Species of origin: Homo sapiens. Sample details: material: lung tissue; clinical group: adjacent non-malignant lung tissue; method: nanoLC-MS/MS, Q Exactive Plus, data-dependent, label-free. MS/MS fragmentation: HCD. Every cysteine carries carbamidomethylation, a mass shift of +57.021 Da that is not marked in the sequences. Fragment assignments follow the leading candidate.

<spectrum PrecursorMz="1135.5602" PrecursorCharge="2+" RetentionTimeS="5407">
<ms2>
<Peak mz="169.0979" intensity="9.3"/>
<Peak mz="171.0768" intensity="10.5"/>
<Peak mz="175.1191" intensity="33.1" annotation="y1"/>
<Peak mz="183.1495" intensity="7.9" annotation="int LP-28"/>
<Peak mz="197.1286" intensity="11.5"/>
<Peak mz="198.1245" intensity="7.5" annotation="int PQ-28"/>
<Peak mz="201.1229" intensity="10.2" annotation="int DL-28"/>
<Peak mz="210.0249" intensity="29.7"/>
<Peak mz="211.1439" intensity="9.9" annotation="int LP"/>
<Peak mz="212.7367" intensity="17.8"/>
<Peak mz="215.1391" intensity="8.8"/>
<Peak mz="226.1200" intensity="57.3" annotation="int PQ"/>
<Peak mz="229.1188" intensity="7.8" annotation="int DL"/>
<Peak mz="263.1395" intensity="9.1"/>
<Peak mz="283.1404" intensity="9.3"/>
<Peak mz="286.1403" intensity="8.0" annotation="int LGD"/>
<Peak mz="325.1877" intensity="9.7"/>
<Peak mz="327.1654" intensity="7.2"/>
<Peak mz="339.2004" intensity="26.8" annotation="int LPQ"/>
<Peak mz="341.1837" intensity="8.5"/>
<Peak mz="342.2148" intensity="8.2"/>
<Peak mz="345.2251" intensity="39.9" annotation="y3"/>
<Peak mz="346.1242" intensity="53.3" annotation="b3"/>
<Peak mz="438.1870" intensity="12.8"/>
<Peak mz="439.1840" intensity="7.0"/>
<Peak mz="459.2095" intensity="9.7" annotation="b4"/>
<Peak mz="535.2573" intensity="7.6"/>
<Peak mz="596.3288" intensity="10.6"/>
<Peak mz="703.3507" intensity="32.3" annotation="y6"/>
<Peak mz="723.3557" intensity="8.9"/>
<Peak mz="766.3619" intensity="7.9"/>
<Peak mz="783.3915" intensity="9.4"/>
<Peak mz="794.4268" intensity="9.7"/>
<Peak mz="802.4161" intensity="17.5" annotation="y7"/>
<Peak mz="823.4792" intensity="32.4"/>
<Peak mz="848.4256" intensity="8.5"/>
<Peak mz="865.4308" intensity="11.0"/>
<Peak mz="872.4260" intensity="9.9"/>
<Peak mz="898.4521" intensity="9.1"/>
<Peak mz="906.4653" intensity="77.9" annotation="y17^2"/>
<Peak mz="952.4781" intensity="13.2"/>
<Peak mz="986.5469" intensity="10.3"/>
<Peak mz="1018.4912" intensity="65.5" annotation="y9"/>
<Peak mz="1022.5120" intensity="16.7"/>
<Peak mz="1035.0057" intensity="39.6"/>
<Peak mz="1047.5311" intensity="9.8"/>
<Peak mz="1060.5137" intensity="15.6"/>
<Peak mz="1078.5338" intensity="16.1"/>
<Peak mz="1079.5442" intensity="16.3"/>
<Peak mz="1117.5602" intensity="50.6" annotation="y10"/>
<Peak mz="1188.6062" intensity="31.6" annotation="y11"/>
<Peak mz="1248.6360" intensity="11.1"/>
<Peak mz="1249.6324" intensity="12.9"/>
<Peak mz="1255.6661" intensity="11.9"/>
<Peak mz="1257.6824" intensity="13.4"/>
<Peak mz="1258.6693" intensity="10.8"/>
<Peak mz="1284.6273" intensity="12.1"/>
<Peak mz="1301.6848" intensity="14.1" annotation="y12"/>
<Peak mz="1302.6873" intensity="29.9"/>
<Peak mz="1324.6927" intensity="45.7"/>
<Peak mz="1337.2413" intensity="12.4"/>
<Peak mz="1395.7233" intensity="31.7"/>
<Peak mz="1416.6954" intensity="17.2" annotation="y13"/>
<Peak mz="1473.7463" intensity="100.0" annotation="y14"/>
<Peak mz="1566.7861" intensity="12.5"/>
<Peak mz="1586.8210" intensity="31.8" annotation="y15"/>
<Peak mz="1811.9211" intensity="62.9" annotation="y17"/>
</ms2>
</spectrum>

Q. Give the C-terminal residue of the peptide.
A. R = arginine.

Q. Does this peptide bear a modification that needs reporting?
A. None to report.

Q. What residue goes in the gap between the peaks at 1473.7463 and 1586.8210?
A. gap=113.0747; residue=leucine or isoleucine (L/I); residue mass=113.0841

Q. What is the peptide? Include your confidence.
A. TEDLPQLGDLAVSEVGWDGLR (0.90)

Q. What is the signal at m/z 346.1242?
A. Assignment for m/z 346.1242: b3, i.e. the first 3 residues (TED), charge 1+.

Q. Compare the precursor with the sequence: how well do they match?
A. Referenced to the computed m/z of 1135.5686, the error is -7.4 ppm.